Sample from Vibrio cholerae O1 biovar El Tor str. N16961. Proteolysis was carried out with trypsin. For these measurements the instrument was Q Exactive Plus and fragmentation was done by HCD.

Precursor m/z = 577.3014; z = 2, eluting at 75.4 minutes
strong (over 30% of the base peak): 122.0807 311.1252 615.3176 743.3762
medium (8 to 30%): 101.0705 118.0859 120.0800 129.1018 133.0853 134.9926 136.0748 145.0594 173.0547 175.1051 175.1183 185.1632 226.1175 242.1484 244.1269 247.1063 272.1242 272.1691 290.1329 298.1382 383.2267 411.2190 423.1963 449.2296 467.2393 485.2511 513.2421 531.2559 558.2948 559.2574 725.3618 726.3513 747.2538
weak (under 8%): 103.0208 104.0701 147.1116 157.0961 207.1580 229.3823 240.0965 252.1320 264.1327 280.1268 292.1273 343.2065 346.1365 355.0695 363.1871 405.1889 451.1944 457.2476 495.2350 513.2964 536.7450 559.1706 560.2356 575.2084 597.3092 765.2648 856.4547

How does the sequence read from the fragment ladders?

The precursor ion (m/z 577.3014, charge 2+) has a neutral mass of 1152.588 Da.

y ions, from the C-terminus, starting at water plus a proton (19.018):
y1 175.1183: +156.1005 = R
y2 272.1691: +97.0508 = P
y3 343.2065: +71.0374 = A
y4 457.2476: +114.0411 = N
y5 558.2948: +101.0472 = T
y6 615.3176: +57.0228 = G
y7 743.3762: +128.0586 = Q
y8 856.4547: +113.0785 = L/I
Subtract the last y ion from the whole peptide (MH+): 297.14 = a gap (residues unknown)

The b ions, taken from the N-terminus, build up from a proton (1.007):
b? 298.1382: +297.1309 = a gap (residues unknown)
b? 411.2190: +113.0808 = L/I

So far the sequence reads <297.1309>LQGTNAPR, with masses in place of the unread parts. I and L are not distinguished.

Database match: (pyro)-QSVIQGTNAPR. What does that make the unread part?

Gap 297.1309 -> (pyro)-QSV (297.132)
Total: 1152.589 Da calculated, 1152.588 Da from the precursor.

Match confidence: 0.99
Fragment matches: [(101.0705, "immonium Q"), (175.1183, "y1"), (272.1691, "y2"), (280.1268, "b3-H2O"), (298.1382, "b3"), (343.2065, "y3"), (363.1871, "y7-H2O++"), (383.2267, "a4"), (411.2190, "b4"), (457.2476, "y4"), (558.2948, "y5"), (597.3092, "y6-H2O"), (615.3176, "y6"), (725.3618, "y7-H2O"), (726.3513, "y7-NH3"), (743.3762, "y7"), (856.4547, "y8")]